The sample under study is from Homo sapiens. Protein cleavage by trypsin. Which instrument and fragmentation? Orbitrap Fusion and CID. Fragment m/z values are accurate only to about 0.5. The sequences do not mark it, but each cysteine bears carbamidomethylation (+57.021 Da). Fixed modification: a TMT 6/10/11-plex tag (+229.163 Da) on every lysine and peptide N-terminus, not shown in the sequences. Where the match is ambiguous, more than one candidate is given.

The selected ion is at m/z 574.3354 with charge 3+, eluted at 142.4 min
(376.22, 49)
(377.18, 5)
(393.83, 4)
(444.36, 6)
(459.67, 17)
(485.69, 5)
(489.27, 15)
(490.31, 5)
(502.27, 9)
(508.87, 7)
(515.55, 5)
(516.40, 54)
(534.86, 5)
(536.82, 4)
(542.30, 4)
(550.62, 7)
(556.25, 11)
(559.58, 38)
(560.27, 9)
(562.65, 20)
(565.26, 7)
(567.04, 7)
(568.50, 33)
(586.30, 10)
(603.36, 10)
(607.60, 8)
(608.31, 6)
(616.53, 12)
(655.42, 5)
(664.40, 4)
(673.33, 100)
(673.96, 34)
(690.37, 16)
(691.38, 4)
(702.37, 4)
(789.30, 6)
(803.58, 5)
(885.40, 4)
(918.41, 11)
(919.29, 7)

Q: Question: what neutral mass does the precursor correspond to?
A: The expression (m/z − 1.00728) × 3 evaluates to 1719.984 Da.

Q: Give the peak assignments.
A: 376.22: y1 +K | 489.27: y2 +L | 603.36: y3 +N | 690.37: y4 +S | 803.58: y5 +I | 502.27: y7++ +AE | 789.30: b5 | 918.41: b6 +E | 459.67: b6++ | 516.40: b7++ +I | 559.58: b8++ +S | 673.33: b10++ +NL | 586.30: y3-NH3 | 664.40: b10-H2O++ | 568.50: p-H2O+++ | 377.18: y1 isotope | 490.31: y2 isotope | 691.38: y4 isotope | 919.29: b6 isotope

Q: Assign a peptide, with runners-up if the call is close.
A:
1) LDLM(+15.99)AEISNLK (high, 99%)